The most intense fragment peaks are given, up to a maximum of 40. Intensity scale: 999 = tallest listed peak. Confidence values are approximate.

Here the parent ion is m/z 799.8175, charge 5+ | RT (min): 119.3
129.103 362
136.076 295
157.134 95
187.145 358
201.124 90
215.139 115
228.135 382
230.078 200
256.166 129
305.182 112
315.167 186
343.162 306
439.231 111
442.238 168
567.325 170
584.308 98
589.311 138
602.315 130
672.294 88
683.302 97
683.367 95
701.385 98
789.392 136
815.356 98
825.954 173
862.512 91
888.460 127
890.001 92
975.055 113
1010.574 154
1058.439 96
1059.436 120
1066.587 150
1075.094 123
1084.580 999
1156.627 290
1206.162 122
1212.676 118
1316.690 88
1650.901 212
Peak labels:
305.182: y3
442.238: y4
589.311: y5
789.392: y7
888.460: y8
1084.580: y10
1212.676: y11
1650.901: y15
825.954: y15²⁺
890.001: y16²⁺
975.055: y18²⁺
1010.574: y19²⁺
1075.094: y20²⁺
1156.627: y21²⁺
1206.162: y22²⁺
228.135: b2
315.167: b3
672.294: b6
129.103: y1-H2O
187.145: internal TL-CO
201.124: internal IS
215.139: internal TL
230.078: internal DGG
343.162: internal LDGG
439.231: internal PNNL
567.325: internal PNNLK
136.076: immonium Y
Proposed peptides:
- [+43.0058]-AISNNEADAVTLDGGLVYEAGLKPNNLKPVVAEFHGTK [40%]

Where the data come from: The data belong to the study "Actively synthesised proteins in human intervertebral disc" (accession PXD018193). Source organism: Homo sapiens. Conditions of this sample: material: nucleus pulposus; clinical group: adolescent idiopathic scoliosis (young, non-degenerated); treatment: ex vivo explant culture with heavy arginine and lysine in hypoxia (1% oxygen); time: 7 days; medium: arginine- and lysine-free alpha-MEM with 10% dialysed FBS, Arg6 and Lys4. The digestion used trypsin. Spectra from Orbitrap Fusion Lumos, fragmentation method HCD.